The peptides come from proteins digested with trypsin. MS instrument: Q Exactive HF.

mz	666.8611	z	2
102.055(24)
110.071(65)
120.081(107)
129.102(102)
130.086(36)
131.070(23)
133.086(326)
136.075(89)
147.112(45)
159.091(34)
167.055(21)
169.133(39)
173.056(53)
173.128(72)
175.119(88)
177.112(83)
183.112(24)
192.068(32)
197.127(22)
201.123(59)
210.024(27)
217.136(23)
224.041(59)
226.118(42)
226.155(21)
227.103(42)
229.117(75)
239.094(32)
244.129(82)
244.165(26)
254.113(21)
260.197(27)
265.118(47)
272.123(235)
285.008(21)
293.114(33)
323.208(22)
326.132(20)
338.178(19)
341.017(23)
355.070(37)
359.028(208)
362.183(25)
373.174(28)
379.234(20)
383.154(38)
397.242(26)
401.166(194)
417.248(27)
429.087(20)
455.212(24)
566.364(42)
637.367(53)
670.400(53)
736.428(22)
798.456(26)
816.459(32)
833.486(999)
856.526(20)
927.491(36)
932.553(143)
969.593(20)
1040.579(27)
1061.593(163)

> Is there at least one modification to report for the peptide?
Modifications to report: none.

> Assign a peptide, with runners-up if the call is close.
DGVEVPVSLVYR (prob. 99%)

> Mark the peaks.
102.055 imm. E
136.075 imm. Y
169.133 internal VP-CO
173.056 b2+
173.128 internal SL-CO
175.119 y1+
183.112 internal SL-H2O
197.127 internal VP
201.123 internal SL
229.117 internal VE
244.129 a3+
254.113 b3-H2O+
272.123 b3+
338.178 y2+
373.174 a4+
383.154 b4-H2O+
397.242 internal PVSL
401.166 b4+
417.248 y7++
637.367 y5+
736.428 y6+
816.459 y7-NH3+
833.486 y7+
932.553 y8+
1061.593 y9+

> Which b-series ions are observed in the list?
b2, b3 and b4.